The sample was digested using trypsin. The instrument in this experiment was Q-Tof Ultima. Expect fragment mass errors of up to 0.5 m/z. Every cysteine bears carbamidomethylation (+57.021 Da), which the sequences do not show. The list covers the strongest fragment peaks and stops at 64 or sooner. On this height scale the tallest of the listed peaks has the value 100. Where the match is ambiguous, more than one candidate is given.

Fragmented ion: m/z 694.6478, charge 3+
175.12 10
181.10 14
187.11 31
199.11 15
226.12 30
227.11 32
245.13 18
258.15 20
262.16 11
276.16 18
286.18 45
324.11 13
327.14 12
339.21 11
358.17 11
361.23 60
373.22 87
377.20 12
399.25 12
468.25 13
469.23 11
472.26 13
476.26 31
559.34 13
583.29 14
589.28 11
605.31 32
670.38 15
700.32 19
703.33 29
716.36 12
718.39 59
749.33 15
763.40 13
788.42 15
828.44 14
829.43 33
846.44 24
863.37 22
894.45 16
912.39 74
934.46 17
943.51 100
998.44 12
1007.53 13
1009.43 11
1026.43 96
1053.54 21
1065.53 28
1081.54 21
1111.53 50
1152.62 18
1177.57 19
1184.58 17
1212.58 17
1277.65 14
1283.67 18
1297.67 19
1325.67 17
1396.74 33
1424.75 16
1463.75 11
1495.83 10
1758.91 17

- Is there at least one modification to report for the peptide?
  No.

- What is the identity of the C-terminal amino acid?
  Arginine, R.

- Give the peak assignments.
  y1 175.12; y3 2+ 181.10; y2-NH3 245.13; y2 262.16; b2 324.11; y3 361.23; b6 2+ 399.25; y8 2+ 472.26; y4 476.26; y5 605.31; b5 700.32; y6 718.39; y7-H2O 828.44; y7-NH3 829.43; y7 846.44; b7-H2O 894.45; b7 912.39; y8 943.51; b8-NH3 1009.43; b8 1026.43; y10-H2O 1152.62; y15 1758.91

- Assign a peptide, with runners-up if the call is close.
  YCGYRPDNIPQLEDVSR (prob. 99%)